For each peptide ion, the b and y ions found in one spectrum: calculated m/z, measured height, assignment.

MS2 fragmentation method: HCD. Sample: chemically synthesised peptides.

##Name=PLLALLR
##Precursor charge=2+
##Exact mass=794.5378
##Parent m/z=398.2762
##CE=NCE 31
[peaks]
* 175.119 19 (y1)
* 211.144 34 (b2)
* 288.203 4 (y2)
* 324.228 4 (b3)
* 395.265 1 (b4)
* 401.287 7 (y3)
* 472.324 39 (y4)
* 585.408 100 (y5)
* 698.492 49 (y6)
//

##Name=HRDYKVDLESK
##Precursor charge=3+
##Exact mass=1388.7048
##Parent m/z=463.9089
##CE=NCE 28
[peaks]
* 147.113 15 (y1)
* 205.101 4 (b3 2+)
* 234.145 70 (y2)
* 294.167 4 (b2)
* 350.680 78 (b5 2+)
* 363.187 7 (y3)
* 400.214 37 (b6 2+)
* 409.194 100 (b3)
* 409.735 11 (y7 2+)
* 457.728 37 (b7 2+)
* 476.271 26 (y4)
* 491.266 89 (y8 2+)
* 514.270 19 (b8 2+)
* 572.258 11 (b4)
* 578.791 67 (b9 2+)
* 591.298 52 (y5)
* 622.307 15 (b10 2+)
* 690.367 56 (y6)
* 700.353 22 (b5)
//

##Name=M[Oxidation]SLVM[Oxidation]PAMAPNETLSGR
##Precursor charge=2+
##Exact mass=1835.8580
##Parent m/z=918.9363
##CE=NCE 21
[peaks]
* 175.119 3 (y1)
* 232.140 11 (y2)
* 235.075 5 (b2)
* 319.172 19 (y3)
* 348.159 14 (b3)
* 432.257 11 (y4)
* 447.227 30 (b4)
* 533.304 11 (y5)
* 594.263 46 (b5)
* 622.309 8 (y12 2+)
* 662.347 3 (y6)
* 695.826 16 (y13 2+)
* 745.361 8 (y14 2+)
* 762.352 5 (b7)
* 801.903 8 (y15 2+)
* 873.442 84 (y8)
* 893.393 30 (b8)
* 944.480 65 (y9)
* 964.430 32 (b9)
* 1075.520 11 (y10)
* 1243.610 100 (y12)
* 1304.568 5 (b12)
* 1390.645 32 (y13)
* 1489.714 8 (y14)
* 1518.700 11 (b14)
* 1605.732 5 (b15)
//

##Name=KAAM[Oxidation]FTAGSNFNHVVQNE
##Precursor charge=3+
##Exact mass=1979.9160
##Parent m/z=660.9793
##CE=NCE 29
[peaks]
* 148.060 60 (y1)
* 200.139 7 (b2)
* 262.103 37 (y2)
* 333.668 11 (b6 2+)
* 390.162 11 (y3)
* 418.212 11 (b4)
* 441.213 5 (b9 2+)
* 565.280 12 (b5)
* 666.328 12 (b6)
* 697.320 100 (b13 2+)
* 737.365 12 (b7)
* 746.854 75 (b14 2+)
* 794.387 12 (b8)
* 796.388 82 (b15 2+)
* 860.417 37 (b16 2+)
* 917.439 23 (b17 2+)
* 995.461 14 (b10)
* 1256.573 11 (b12)
//

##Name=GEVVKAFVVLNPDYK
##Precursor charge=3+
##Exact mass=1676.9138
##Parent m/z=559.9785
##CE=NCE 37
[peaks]
* 147.113 16 (y1)
* 187.071 23 (b2)
* 261.632 4 (y4 2+)
* 286.140 29 (b3)
* 310.176 78 (y2)
* 375.195 5 (y6 2+)
* 385.208 12 (b4)
* 425.203 17 (y3)
* 474.263 8 (y8 2+)
* 513.303 8 (b5)
* 522.256 100 (y4)
* 584.340 23 (b6)
* 636.299 44 (y5)
* 731.409 42 (b7)
* 749.383 40 (y6)
* 830.477 44 (b8)
* 848.451 21 (y7)
* 929.545 11 (b9)
* 947.520 5 (y8)
* 1094.588 2 (y9)
* 1165.625 5 (y10)
//

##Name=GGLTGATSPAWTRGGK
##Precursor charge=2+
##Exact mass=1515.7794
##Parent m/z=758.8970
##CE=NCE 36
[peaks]
* 147.113 2 (y1)
* 228.134 15 (b3)
* 261.156 3 (y3)
* 329.182 13 (b4)
* 386.203 5 (b5)
* 417.257 4 (y4)
* 436.741 12 (y8 2+)
* 457.241 6 (b6)
* 480.257 4 (y9 2+)
* 518.305 13 (y5)
* 558.288 2 (b7)
* 594.810 3 (y12 2+)
* 645.320 5 (b8)
* 704.384 12 (y6)
* 775.421 9 (y7)
* 872.474 100 (y8)
* 959.506 54 (y9)
* 1060.553 56 (y10)
* 1131.591 17 (y11)
* 1188.612 41 (y12)
* 1289.660 14 (y13)
//

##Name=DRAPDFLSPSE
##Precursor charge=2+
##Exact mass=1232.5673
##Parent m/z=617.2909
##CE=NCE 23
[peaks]
* 148.060 4 (y1)
* 235.092 5 (y2)
* 332.145 100 (y3)
* 343.172 2 (b3)
* 408.206 2 (b7 2+)
* 419.177 29 (y4)
* 451.722 4 (b8 2+)
* 500.248 3 (b9 2+)
* 532.261 1 (y5)
* 543.764 3 (b10 2+)
* 555.252 3 (b5)
* 702.321 5 (b6)
* 815.405 28 (b7)
* 902.437 75 (b8)
* 1086.521 3 (b10)
//

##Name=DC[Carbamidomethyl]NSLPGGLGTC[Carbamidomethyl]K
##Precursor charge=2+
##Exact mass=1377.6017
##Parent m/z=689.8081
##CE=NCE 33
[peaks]
* 276.065 22 (b2)
* 307.143 5 (y2)
* 390.108 5 (b3)
* 395.200 2 (y8 2+)
* 408.191 3 (y3)
* 465.213 8 (y4)
* 477.140 14 (b4)
* 578.297 3 (y5)
* 590.224 1 (b5)
* 635.318 6 (y6)
* 692.340 7 (y7)
* 789.392 100 (y8)
* 902.476 7 (y9)
* 989.508 5 (y10)
* 1103.551 5 (y11)
//

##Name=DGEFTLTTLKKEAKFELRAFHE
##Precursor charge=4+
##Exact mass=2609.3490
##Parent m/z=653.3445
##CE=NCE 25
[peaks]
* 148.060 11 (y1)
* 173.056 11 (b2)
* 302.098 32 (b3)
* 386.709 11 (y6 2+)
* 650.027 11 (y16 3+)
* 687.721 26 (y17 3+)
* 721.404 63 (y18 3+)
* 770.427 100 (y19 3+)
* 813.441 16 (y20 3+)
//

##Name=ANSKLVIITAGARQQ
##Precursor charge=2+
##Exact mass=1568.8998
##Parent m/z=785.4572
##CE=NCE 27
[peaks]
* 147.076 14 (y1)
* 186.087 7 (b2)
* 273.119 7 (b3)
* 275.135 3 (y2)
* 401.214 11 (b4)
* 431.236 3 (y3)
* 502.273 6 (y4)
* 514.298 47 (b5)
* 559.295 31 (y5)
* 613.367 51 (b6)
* 630.332 25 (y6)
* 649.401 10 (y12 2+)
* 692.917 7 (y13 2+)
* 712.423 9 (b14 2+)
* 726.451 30 (b7)
* 731.379 63 (y7)
* 749.939 3 (y14 2+)
* 839.535 19 (b8)
* 844.464 84 (y8)
* 940.583 6 (b9)
* 957.548 100 (y9)
* 1011.620 5 (b10)
* 1056.616 88 (y10)
* 1169.700 55 (y11)
//

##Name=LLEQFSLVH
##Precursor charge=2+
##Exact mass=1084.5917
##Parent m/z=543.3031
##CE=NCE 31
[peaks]
* 156.077 64 (y1)
* 227.175 84 (b2)
* 228.134 1 (y4 2+)
* 255.145 38 (y2)
* 301.668 5 (y5 2+)
* 356.218 14 (b3)
* 365.698 5 (y6 2+)
* 368.229 16 (y3)
* 430.219 3 (y7 2+)
* 455.261 45 (y4)
* 484.277 5 (b4)
* 486.761 7 (y8 2+)
* 602.330 59 (y5)
* 631.345 3 (b5)
* 718.377 3 (b6)
* 730.388 30 (y6)
* 859.431 100 (y7)
* 972.515 19 (y8)
//